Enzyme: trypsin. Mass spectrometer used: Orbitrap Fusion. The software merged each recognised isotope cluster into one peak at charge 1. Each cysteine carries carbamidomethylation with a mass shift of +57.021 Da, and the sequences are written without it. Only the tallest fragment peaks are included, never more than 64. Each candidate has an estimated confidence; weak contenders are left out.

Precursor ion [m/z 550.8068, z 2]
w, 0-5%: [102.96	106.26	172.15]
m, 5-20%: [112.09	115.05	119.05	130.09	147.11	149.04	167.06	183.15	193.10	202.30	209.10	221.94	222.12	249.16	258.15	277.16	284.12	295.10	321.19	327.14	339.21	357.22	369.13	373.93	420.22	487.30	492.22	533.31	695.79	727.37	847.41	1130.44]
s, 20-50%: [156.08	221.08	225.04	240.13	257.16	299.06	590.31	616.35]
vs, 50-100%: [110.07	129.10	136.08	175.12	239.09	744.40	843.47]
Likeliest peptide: EKVQELQAR, 99%
Theoretical neutral mass: 1099.5986 Da | Precursor error: +0.4 ppm | Matched intensity: 29% | Backbone bonds with an ion: 5 of 8 | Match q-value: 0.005 | Organism: Homo sapiens | Measured neutral mass: 1099.599 Da
Peak identities: 175.12 (y1) | 487.30 (y4) | 616.35 (y5) | 744.40 (y6) | 843.47 (y7) | 258.15 (b2) | 357.22 (b3) | 727.37 (y6-NH3) | 240.13 (b2-H2O) | 339.21 (b3-H2O) | 112.09 (R-NH3 immonium)